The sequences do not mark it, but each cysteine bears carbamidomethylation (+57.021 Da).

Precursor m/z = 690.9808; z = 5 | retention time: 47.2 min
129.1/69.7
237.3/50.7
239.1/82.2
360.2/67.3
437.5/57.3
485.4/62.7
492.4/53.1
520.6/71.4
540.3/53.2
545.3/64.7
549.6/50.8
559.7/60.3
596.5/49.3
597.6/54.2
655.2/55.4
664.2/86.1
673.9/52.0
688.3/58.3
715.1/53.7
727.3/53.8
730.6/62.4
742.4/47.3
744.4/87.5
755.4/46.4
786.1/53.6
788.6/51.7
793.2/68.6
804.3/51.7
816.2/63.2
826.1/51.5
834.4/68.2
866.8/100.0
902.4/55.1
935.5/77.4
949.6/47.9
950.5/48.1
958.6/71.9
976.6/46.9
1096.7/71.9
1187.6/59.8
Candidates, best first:
* THTYIGKPVVTNATVHAVVESQGLNDKVVVFK (90%)
Modified residues: none | Calculated mass: 3449.8671 Da | Mass error: +0.2 ppm | Share of listed intensity explained: 22%
Fragment assignments:
mz,ion
129.1,y(1)-H2O
239.1,b(2)
492.4,y(4)
742.4,b(14)^2+
786.1,y(22)^3+
834.4,y(7)
866.8,y(16)^2+
1096.7,b(10)

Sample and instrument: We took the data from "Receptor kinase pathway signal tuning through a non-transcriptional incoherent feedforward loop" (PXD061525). organism=Arabidopsis thaliana. The sample: treatment: CLE45 peptide; material: roots; dose: 20 nM; time: 3 h treatment; extract: anti-GFP immunoprecipitate, gel lane 15-250 kDa. The proteins were cleaved with trypsin. MS/MS acquired on Orbitrap Fusion. The fragment scans are low resolution (about ±0.5 m/z).